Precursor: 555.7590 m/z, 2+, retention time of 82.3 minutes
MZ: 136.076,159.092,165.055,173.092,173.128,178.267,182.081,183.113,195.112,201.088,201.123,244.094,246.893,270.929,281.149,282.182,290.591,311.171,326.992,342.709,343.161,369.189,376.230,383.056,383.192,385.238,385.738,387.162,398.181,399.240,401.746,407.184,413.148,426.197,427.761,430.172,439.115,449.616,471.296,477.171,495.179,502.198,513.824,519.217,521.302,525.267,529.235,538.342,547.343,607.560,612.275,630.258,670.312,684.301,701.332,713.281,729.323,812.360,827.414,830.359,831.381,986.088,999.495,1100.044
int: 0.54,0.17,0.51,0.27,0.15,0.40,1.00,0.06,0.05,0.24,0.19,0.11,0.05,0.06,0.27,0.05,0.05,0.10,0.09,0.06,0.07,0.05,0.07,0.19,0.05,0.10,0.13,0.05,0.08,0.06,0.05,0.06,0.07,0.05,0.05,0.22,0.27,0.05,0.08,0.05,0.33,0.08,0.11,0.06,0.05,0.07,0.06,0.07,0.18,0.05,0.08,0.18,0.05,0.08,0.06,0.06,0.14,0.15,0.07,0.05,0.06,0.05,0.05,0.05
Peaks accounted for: 182.08 [y1 +Y]; 281.15 [y2 +V]; 201.09 [b2 +AE]; 387.16 [b3 +W]; 502.20 [b4 +D]; 630.26 [b5 +Q]; 729.32 [b6 +V]; 830.36 [b7 +T]; 812.36 [b7-H2O]; 173.09 [a2]; 701.33 [a6]; 343.16 [int DQV]; 430.17 [int WDQ]; 136.08 [imm Y]; 159.09 [imm W]
Likeliest peptide: AEWDQVTVY - high
Modifications: none
Formula: C51H71N11O17
Error: +0.5 ppm
Matched intensity: 41%
Bond coverage: 7 of 8

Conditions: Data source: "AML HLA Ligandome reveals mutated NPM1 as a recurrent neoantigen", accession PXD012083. Organism(s): Homo sapiens. Experimental condition: clinical group: acute myeloid leukemia; extract: HLA-bound peptides (immunoprecipitation). Protease treatment was omitted before the peptides were measured. Spectra were acquired by HCD fragmentation.